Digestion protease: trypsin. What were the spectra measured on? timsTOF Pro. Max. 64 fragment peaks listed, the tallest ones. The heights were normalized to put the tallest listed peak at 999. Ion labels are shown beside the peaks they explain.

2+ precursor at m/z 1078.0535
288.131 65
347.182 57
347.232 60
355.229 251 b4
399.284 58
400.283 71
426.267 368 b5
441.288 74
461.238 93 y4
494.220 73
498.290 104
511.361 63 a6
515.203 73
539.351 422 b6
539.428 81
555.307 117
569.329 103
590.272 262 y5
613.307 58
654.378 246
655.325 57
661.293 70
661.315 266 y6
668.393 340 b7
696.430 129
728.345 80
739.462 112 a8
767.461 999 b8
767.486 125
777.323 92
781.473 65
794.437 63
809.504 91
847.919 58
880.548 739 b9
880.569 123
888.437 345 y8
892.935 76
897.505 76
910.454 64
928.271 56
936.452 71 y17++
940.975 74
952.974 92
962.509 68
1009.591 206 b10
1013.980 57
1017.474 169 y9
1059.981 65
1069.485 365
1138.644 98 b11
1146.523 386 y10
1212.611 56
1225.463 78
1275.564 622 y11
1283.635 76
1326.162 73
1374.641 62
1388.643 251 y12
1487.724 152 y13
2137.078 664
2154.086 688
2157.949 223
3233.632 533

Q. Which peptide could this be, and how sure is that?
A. VAIAALEVLEEENLAENAEK, 0.99

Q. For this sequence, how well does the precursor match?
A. Calculated m/z: 1078.0601; error: -6.1 ppm.

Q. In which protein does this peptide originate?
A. Ornithine aminotransferase, mitochondrial (OAT, Q3ZCF5), residues 332 to 351.

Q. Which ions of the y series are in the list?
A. y4, y5, y6, y8, y9, y10, y11, y12, y13 and y17.